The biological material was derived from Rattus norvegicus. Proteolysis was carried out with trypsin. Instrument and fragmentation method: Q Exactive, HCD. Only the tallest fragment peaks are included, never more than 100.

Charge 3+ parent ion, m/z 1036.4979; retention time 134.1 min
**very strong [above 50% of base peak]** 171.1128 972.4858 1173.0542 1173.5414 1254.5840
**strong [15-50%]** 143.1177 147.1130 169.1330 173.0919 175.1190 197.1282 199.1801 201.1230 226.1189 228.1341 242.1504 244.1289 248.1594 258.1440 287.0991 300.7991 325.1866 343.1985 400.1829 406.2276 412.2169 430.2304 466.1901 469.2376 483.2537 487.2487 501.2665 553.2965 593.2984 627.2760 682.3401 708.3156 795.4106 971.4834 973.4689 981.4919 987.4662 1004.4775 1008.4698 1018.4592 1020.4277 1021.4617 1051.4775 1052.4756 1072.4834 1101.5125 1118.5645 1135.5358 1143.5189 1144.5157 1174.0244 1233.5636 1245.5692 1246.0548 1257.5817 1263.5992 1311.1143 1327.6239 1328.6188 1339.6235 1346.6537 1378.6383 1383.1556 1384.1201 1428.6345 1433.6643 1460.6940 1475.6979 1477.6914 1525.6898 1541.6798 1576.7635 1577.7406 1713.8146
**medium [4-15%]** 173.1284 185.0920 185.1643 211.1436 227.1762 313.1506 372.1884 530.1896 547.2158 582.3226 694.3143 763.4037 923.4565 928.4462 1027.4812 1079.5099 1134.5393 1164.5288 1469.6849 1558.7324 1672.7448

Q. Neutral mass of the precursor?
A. That works out to 3106.472 Da: (m/z − 1.00728) × 3.

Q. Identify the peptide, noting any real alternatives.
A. VAATSGLYGSNLMEHTEIDHWLEFSATK
Estimated probability: 0.99
Close rivals: nothing close

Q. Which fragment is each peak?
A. 147.1130 y(1) | 248.1594 y(2) | 406.2276 y(4) | 553.2965 y(5) | 682.3401 y(6) | 795.4106 y(7) | 981.4919 y(8) | 1118.5645 y(9) | 1346.6537 y(11) | 1475.6979 y(12) | 1576.7635 y(13) | 1713.8146 y(14) | 987.4662 y(16)++ | 1144.5157 y(19)++ | 1173.0542 y(20)++ | 1254.5840 y(21)++ | 1311.1143 y(22)++ | 1339.6235 y(23)++ | 1383.1556 y(24)++ | 1433.6643 y(25)++ | 171.1128 b(2) | 242.1504 b(3) | 343.1985 b(4) | 430.2304 b(5) | 487.2487 b(6) | 763.4037 b(8) | 1558.7324 y(13)-H2O | 1135.5358 y(19)-H2O++ | 1164.5288 y(20)-NH3++ | 1245.5692 y(21)-H2O++ | 1246.0548 y(21)-NH3++ | 1460.6940 y(26)-NH3++ | 325.1866 b(4)-H2O | 412.2169 b(5)-H2O | 469.2376 b(6)-H2O | 582.3226 b(7)-H2O | 1004.4775 b(11)-NH3 | 143.1177 a(2) | 173.0919 AT internal | 226.1189 AAT-H2O internal | 228.1341 NL internal | 244.1289 AAT internal | 258.1440 SGL internal | 372.1884 GSNL internal

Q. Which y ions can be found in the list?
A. y1, y2, y4, y5, y6, y7, y8, y9, y11, y12, y13, y14, y16, y19, y20, y21, y22, y23, y24 and y25.

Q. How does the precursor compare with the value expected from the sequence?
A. The calculated value is m/z 1036.4975, and the resulting error is +0.4 ppm.

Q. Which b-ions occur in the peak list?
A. b2, b3, b4, b5, b6 and b8.

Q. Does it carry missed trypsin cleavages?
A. No site was missed.